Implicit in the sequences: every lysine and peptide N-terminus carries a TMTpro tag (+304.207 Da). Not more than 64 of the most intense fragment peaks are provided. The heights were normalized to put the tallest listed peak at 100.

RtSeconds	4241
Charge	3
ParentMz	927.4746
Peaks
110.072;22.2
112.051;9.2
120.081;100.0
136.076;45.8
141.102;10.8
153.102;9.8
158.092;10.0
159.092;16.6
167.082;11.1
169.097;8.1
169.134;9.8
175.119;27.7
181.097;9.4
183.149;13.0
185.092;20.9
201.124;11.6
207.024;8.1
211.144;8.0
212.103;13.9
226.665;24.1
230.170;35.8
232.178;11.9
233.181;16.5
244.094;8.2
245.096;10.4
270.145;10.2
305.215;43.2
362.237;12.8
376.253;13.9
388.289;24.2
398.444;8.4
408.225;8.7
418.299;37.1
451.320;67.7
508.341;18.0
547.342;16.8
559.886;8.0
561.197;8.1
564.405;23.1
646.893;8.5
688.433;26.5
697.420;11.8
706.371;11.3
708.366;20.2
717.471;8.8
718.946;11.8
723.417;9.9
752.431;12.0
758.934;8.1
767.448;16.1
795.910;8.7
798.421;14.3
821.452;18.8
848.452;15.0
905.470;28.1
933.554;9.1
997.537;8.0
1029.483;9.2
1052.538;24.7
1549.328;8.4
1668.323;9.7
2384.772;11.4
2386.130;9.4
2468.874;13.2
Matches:
- LEWDGFFSTTVTNPEPM[+15.9949]GK (0.90)
PTMs: oxidation on M17 | Chemical formula: C114[13C]14H192N24[15N]4O38S | Monoisotopic mass: 2779.4024 Da | Precursor mass error: -0.2 ppm | Share of listed intensity explained: 37% | Cleavages seen: 8 of 18 | Protein: DNA (cytosine-5)-methyltransferase 1 (DNMT1, P26358) | Precursor neutral mass: 2779.402 Da
Fragment matches:
- y1, 451.320
- y2, 508.341
- y4, 752.431
- b1, 418.299
- b2, 547.342
- b4, 848.452
- b5, 905.470
- b6, 1052.538
- y4-CH4SO, 688.433
- imm(F), 120.081
- imm(W), 159.092
- tag ion, 305.215

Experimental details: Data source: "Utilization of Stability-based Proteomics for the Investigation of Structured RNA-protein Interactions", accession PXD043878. Organism of origin: Homo sapiens. The protease here was trypsin. Instrument = Orbitrap Exploris 480; fragmentation = HCD.